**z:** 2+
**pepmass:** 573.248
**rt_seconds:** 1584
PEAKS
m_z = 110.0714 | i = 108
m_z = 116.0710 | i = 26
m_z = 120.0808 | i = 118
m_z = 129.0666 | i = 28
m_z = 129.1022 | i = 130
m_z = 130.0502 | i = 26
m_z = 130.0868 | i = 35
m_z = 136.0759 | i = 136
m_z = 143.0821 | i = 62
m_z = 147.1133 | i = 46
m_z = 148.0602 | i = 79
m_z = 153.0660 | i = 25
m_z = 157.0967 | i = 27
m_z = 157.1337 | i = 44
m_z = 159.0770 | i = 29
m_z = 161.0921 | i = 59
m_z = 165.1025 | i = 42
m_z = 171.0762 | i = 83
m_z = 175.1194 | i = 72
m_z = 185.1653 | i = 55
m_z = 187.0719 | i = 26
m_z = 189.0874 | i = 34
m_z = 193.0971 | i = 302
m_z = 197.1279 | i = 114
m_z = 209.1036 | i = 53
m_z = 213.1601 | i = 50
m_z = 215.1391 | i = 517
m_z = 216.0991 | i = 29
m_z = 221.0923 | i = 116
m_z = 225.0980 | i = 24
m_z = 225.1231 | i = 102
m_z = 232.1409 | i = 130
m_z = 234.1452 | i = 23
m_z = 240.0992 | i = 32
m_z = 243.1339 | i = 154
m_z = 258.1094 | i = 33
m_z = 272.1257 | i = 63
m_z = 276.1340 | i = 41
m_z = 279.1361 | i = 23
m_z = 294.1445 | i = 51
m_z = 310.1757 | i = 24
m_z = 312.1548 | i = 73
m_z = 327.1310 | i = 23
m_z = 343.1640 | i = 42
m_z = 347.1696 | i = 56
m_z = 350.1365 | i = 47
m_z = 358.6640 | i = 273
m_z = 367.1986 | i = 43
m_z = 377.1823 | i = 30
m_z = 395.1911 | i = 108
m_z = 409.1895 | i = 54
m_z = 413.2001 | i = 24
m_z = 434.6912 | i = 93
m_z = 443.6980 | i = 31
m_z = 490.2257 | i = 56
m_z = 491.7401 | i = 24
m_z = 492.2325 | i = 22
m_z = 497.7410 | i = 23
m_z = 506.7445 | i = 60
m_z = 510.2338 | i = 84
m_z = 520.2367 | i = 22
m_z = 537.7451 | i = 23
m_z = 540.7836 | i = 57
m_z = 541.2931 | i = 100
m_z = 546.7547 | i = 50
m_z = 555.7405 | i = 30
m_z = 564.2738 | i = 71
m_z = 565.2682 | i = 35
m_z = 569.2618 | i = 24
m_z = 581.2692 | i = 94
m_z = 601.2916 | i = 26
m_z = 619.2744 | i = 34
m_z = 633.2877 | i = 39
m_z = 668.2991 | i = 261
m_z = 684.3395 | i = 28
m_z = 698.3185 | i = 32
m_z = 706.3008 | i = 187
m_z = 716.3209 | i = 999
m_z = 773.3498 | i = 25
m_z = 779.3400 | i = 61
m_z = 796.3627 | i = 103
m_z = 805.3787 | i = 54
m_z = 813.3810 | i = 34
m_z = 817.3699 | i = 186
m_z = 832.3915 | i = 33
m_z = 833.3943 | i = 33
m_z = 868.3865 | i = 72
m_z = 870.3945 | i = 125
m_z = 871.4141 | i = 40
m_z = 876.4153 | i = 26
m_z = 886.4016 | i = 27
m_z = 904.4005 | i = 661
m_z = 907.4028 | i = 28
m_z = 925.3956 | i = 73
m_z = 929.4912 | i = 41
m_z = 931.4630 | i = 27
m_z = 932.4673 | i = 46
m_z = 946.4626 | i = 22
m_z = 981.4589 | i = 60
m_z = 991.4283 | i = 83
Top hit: GYEQSAYDGR (0.99)
Modifications: none
Bonds covered: 8 of 9
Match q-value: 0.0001
Observed mass: 1144.481 Da
What each peak is: a2 at 193.0971, y6 at 668.2991, Y immonium at 136.0759, y2 at 232.1409, b2 at 221.0923, y7 at 796.3627, y5 at 581.2692, y4 at 510.2338, y8 at 925.3956, y1 at 175.1194, y7-NH3 at 779.3400, y3 at 347.1696, b3 at 350.1365, y8-H2O at 907.4028
Looks chimeric with: ELSTPERGEE, 2+, precursor 573.77. Ions: y1 at 148.0602, b2 at 243.1339, y4 at 490.2257, y5 at 619.2744, y6 at 716.3209, y7 at 817.3699, y8 at 904.4005

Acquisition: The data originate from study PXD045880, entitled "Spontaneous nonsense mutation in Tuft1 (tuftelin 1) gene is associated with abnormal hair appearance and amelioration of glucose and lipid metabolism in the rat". Species: Rattus norvegicus. The study asks how a spontaneous nonsense mutation in the Tuft1 gene, found in the BXH6 recombinant inbred rat strain, affects glucose and lipid metabolism. Liver proteomes of four wild-type and four Tuft1 mutant BXH6 rats were compared by label-free DDA proteomics. The sample: strain: BXH6 recombinant inbred; material: liver; genotype: Tuft1 nonsense mutant. Digestion of the proteins employed trypsin. Fragmentation by HCD; spectra measured on Orbitrap Exploris 480.